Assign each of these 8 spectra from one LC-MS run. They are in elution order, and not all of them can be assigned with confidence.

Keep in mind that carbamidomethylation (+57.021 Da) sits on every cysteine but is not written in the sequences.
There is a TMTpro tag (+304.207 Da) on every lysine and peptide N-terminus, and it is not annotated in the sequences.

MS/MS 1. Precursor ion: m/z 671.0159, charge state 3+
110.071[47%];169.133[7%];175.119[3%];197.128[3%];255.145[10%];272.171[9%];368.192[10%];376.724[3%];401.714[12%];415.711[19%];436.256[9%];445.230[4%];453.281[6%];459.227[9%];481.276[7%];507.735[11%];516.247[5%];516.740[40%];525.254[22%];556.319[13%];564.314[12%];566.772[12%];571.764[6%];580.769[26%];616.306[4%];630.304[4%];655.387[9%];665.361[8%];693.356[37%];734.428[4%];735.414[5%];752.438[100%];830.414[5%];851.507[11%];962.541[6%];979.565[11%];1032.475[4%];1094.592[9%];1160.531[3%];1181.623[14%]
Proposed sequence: MQEHSDQVPVGNIPR
Est. probability: 0.99
Competing matches: n/a
Elemental formula: C79[13C]7H140N24[15N]2O27S | Theoretical neutral mass: 2010.0277 Da | Explained intensity: 87% | Bond coverage: 12 of 14 | Order not fixed by the main ion series: G11-I13
Ions assigned: 175.119: y1 | 272.171: y2 | 556.319: y5 | 655.387: y6 | 752.438: y7 | 376.724: y7++ | 851.507: y8 | 979.565: y9 | 1094.592: y10 | 1181.623: y11 | 436.256: b1 | 564.314: b2 | 693.356: b3 | 830.414: b4 | 415.711: b4++ | 459.227: b5++ | 1032.475: b6 | 516.740: b6++ | 1160.531: b7 | 580.769: b7++ | 630.304: b8++ | 255.145: y2-NH3 | 735.414: y7-NH3 | 962.541: y9-NH3 | 507.735: b6-H2O++ | 571.764: b7-H2O++ | 665.361: a3 | 169.133: int. VP-CO | 197.128: int. VP | 368.192: int. PVGN | 481.276: int. PVGNI | 110.071: H immonium

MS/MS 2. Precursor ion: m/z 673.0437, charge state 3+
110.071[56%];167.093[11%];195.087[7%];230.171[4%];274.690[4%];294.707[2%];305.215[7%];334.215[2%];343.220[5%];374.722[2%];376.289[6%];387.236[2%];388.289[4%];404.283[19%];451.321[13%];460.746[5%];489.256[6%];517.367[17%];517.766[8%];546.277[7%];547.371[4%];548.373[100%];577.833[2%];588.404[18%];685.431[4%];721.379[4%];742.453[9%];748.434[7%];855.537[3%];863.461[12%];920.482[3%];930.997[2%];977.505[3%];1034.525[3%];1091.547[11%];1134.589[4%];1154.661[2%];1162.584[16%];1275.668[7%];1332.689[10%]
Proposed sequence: VIACDGGGGALGHPK
Est. probability: 0.99
Competing matches: n/a
Elemental formula: C75[13C]14H147N21[15N]4O25S | Theoretical neutral mass: 2016.1072 Da | Explained intensity: 87% | Bond coverage: 14 of 14 | Order not fixed by the main ion series: none
Ions assigned: 451.321: y1 | 548.373: y2 | 274.690: y2++ | 685.431: y3 | 343.220: y3++ | 742.453: y4 | 855.537: y5 | 1154.661: y10 | 577.833: y10++ | 404.283: b1 | 517.367: b2 | 588.404: b3 | 748.434: b4 | 863.461: b5 | 920.482: b6 | 977.505: b7 | 1034.525: b8 | 1091.547: b9 | 1162.584: b10 | 1275.668: b11 | 1332.689: b12 | 376.289: a1 | 1134.589: a10 | 167.093: int. GH-CO | 195.087: int. GH | 110.071: H immonium | 305.215: intact tag

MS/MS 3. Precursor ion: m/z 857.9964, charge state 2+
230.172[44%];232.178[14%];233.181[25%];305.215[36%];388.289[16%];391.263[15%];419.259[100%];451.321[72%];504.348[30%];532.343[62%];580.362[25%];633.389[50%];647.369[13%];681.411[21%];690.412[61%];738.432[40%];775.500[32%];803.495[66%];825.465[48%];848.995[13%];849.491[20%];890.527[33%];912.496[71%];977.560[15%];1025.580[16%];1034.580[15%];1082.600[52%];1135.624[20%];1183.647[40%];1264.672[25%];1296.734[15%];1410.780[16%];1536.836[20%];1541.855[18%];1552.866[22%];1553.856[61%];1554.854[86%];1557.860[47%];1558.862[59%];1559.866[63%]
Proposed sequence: NLTGLSSGTEK
Est. probability: 0.99
Competing matches: n/a
Elemental formula: C61[13C]14H129N15[15N]4O25 | Theoretical neutral mass: 1713.9758 Da | Explained intensity: 66% | Bond coverage: 10 of 10 | Order not fixed by the main ion series: none
Ions assigned: 451.321: y1 | 580.362: y2 | 681.411: y3 | 738.432: y4 | 825.465: y5 | 912.496: y6 | 1025.580: y7 | 1082.600: y8 | 1183.647: y9 | 1296.734: y10 | 419.259: b1 | 532.343: b2 | 633.389: b3 | 690.412: b4 | 803.495: b5 | 890.527: b6 | 977.560: b7 | 1034.580: b8 | 1135.624: b9 | 1264.672: b10 | 391.263: a1 | 504.348: a2 | 775.500: a5 | 848.995: precursor-H2O++ | 305.215: intact tag | 849.491: precursor-H2O++ iso1

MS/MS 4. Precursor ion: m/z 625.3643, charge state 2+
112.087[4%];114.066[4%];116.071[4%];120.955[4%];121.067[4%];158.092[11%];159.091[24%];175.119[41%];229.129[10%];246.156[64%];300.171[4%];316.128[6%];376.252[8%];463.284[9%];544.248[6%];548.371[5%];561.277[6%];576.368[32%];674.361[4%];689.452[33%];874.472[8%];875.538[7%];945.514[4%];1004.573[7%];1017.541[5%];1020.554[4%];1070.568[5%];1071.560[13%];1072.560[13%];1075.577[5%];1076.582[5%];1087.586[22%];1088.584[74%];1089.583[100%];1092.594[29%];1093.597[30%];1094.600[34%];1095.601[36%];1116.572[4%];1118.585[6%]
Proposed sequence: ASLIWEAR
Est. probability: 0.99
Competing matches: n/a
Elemental formula: C51[13C]7H93N13[15N]2O15 | Theoretical neutral mass: 1248.7151 Da | Explained intensity: 40% | Bond coverage: 7 of 7 | Order not fixed by the main ion series: none
Ions assigned: 175.119: y1 | 246.156: y2 | 561.277: y4 | 674.361: y5 | 874.472: y7 | 376.252: b1 | 463.284: b2 | 576.368: b3 | 689.452: b4 | 875.538: b5 | 1004.573: b6 | 158.092: y1-NH3 | 229.129: y2-NH3 | 544.248: y4-NH3 | 548.371: a3 | 112.087: R-NH3 immonium | 159.091: W immonium

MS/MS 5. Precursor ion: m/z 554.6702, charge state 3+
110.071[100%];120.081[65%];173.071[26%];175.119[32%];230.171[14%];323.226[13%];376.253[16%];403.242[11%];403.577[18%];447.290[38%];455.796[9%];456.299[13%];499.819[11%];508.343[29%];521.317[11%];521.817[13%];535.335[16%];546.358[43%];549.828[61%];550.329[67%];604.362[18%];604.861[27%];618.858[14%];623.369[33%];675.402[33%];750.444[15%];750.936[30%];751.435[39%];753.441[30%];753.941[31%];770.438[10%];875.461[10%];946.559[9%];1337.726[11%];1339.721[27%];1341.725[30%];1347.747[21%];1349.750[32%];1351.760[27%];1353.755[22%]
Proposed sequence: NFKAFASLR
Est. probability: 0.90
Competing matches: n/a
Elemental formula: C65[13C]14H126N16[15N]4O18 | Theoretical neutral mass: 1660.9910 Da | Explained intensity: 12% | Bond coverage: 3 of 8 | Order not fixed by the main ion series: N1-K3, F5-L8
Ions assigned: 175.119: y1 | 499.819: b3++ | 535.335: b4++ | 120.081: F immonium

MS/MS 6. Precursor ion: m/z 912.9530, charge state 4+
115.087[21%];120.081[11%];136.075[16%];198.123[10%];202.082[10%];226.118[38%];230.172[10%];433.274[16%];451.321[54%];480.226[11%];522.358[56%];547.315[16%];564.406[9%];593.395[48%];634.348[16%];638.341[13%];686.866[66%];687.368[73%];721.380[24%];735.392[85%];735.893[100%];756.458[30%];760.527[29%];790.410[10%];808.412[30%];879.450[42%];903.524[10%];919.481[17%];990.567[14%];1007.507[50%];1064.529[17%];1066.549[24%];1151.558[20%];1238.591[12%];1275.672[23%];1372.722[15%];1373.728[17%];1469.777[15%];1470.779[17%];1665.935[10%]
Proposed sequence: QNSSSAQGSSSNSGGGSGIPQPPPGMSFYAAK
Est. probability: 0.99
Competing matches: n/a
Elemental formula: C142[13C]14H244N40[15N]4O54S | Theoretical neutral mass: 3647.7771 Da | Explained intensity: 87% | Bond coverage: 18 of 31 | Order not fixed by the main ion series: S11-Q21, P24-S27
Ions assigned: 451.321: y1 | 522.358: y2 | 593.395: y3 | 756.458: y4 | 903.524: y5 | 1275.672: y9 | 638.341: y9++ | 1372.722: y10 | 686.866: y10++ | 1469.777: y11 | 735.392: y11++ | 433.274: b1 | 547.315: b2 | 634.348: b3 | 721.380: b4 | 808.412: b5 | 879.450: b6 | 1007.507: b7 | 1064.529: b8 | 1151.558: b9 | 1238.591: b10 | 198.123: int. PQ-CO | 202.082: int. NS | 226.118: int. PQ | 480.226: int. PPPGM | 120.081: F immonium | 136.075: Y immonium | 687.368: y10++ iso1 | 735.893: y11++ iso1 | 1373.728: y10 iso1 | 1470.779: y11 iso1

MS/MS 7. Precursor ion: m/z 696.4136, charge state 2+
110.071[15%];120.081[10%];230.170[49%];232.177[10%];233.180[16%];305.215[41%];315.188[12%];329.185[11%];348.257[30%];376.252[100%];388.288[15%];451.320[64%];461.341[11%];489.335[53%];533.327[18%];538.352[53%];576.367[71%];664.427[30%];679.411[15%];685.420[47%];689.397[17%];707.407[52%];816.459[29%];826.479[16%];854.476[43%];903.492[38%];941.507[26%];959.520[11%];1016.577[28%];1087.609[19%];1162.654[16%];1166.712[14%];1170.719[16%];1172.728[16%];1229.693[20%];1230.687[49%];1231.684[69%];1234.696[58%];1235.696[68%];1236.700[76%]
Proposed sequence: ALSMFSK
Est. probability: 0.99
Competing matches: n/a
Elemental formula: C51[13C]14H108N10[15N]4O16S | Theoretical neutral mass: 1390.8140 Da | Explained intensity: 55% | Bond coverage: 6 of 6 | Order not fixed by the main ion series: none
Ions assigned: 451.320: y1 | 538.352: y2 | 685.420: y3 | 816.459: y4 | 903.492: y5 | 1016.577: y6 | 376.252: b1 | 489.335: b2 | 576.367: b3 | 707.407: b4 | 854.476: b5 | 941.507: b6 | 689.397: b4-H2O | 348.257: a1 | 461.341: a2 | 679.411: a4 | 826.479: a5 | 120.081: F immonium | 305.215: intact tag

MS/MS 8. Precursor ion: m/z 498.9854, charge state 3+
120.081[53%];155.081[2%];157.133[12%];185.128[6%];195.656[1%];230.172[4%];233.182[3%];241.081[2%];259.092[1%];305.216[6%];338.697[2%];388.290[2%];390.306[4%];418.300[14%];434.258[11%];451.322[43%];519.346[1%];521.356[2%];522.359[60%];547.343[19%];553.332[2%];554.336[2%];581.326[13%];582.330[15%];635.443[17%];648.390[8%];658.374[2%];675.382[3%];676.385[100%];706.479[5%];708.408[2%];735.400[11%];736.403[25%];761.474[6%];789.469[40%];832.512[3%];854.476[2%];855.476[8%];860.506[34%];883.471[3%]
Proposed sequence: IEELALAK
Est. probability: 0.70
Competing matches: IEELAIAK, probability 0.25
Ions assigned, taking the likeliest candidate: 451.322: y1 | 522.359: y2 | 635.443: y3 | 706.479: y4 | 418.300: b1 | 547.343: b2 | 676.385: b3 | 789.469: b4 | 860.506: b5 | 658.374: b3-H2O | 390.306: a1 | 519.346: a2 | 648.390: a3 | 761.474: a4 | 832.512: a5 | 157.133: int. LA-CO | 185.128: int. LA | 241.081: int. EE-H2O | 259.092: int. EE | 305.216: intact tag

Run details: Sample source (organism): Homo sapiens. Sample conditions: material: cells. Protein digestion was performed with trypsin. These are HCD spectra.